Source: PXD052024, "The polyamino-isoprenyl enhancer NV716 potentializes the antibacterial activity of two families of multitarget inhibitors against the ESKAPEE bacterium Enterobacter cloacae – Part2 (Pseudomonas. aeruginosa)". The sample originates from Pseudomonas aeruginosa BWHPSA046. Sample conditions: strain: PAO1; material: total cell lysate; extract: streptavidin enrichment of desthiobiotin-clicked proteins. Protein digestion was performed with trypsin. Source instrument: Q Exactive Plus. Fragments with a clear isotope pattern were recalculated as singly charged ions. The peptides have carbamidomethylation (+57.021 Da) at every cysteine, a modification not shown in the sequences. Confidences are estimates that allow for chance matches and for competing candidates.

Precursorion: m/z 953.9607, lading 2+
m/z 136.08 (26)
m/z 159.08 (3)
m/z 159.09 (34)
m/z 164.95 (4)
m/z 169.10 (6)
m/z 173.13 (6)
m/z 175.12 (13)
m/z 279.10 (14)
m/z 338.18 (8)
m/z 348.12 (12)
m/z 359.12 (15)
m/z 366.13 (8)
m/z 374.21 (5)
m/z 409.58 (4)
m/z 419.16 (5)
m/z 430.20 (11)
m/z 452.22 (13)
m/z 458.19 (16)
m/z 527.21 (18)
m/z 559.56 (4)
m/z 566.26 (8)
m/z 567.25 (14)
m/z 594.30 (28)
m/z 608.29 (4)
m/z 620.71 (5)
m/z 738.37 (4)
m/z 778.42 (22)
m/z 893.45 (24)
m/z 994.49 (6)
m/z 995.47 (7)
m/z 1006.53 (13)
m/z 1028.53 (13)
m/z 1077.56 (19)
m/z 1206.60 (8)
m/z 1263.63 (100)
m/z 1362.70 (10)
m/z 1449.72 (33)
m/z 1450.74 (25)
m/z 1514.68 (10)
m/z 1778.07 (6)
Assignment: DADGVSVGEALDAIGYAGAR
Match probability: 99%
Other candidates: nothing close
Mods: none; Formula: C80H127N23O31; Error: +0.0 ppm; Intensity explained: 60%; Residues the ladder does not order: D1-G4, A13-I14, G15-Y16, A17-A19
Annotated peaks: 136.08 -> imm(Y); 175.12 -> y1; 359.12 -> b4; 374.21 -> y4; 458.19 -> b5; 527.21 -> b6-18; 594.30 -> y6; 778.42 -> y8; 893.45 -> y9; 1006.53 -> y10; 1077.56 -> y11; 1206.60 -> y12; 1263.63 -> y13; 1362.70 -> y14; 1449.72 -> y15